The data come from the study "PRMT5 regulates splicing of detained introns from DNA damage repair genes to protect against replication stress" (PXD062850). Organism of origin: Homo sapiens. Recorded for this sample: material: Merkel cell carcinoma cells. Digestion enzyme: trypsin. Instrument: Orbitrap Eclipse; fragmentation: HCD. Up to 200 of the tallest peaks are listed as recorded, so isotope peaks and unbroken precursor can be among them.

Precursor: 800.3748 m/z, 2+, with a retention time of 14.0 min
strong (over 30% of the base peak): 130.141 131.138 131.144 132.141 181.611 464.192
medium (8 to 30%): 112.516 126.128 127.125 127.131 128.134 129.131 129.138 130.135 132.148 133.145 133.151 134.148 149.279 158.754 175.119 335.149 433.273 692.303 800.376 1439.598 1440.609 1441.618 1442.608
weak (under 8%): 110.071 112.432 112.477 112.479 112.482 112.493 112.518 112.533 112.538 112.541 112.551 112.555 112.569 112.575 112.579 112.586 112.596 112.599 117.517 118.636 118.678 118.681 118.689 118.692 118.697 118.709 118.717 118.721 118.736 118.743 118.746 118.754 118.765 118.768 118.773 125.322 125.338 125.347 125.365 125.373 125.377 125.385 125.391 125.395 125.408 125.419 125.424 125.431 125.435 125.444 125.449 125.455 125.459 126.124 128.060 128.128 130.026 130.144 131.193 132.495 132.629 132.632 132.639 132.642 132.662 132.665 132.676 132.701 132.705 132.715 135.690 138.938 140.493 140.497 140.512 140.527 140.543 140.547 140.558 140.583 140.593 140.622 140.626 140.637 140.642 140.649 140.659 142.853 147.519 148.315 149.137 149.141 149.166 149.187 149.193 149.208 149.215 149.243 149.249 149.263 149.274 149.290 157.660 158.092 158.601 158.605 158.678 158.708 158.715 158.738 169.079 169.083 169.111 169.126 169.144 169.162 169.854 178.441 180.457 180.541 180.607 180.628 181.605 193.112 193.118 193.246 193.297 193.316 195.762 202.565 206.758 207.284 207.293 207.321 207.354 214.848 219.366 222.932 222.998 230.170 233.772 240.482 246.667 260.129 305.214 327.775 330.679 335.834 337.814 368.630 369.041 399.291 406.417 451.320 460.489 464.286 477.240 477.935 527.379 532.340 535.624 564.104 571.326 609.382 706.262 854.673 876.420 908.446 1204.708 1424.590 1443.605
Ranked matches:
* (tmtpro)-QVC(cam)TDIDEC(cam)R: 99%
Mods: a TMTpro tag on the N-terminus, carbamidomethylation on C3 and carbamidomethylation on C9; Explained intensity: 37%; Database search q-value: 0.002; Protein match: Thrombospondin-4 (THBS4, P35443); Position in protein: 375-384; Organism: Homo sapiens; Precursor neutral mass: 1598.735 Da; Stretches of unproven order: C3-D5, I6-D7
Peak labels: {"126.124": "reporter ion", "126.128": "reporter ion", "127.125": "reporter ion", "127.131": "reporter ion", "128.128": "reporter ion", "128.134": "reporter ion", "129.131": "reporter ion", "129.138": "reporter ion", "130.135": "reporter ion", "130.141": "reporter ion", "130.144": "reporter ion", "131.138": "reporter ion", "131.144": "reporter ion", "132.141": "reporter ion", "132.148": "reporter ion", "133.145": "reporter ion", "133.151": "reporter ion", "134.148": "reporter ion", "158.092": "y1-NH3", "175.119": "y1", "305.214": "intact tag", "335.149": "y2", "433.273": "b1", "464.192": "y3", "532.340": "b2", "692.303": "y5", "800.376": "p 2+", "908.446": "b5"}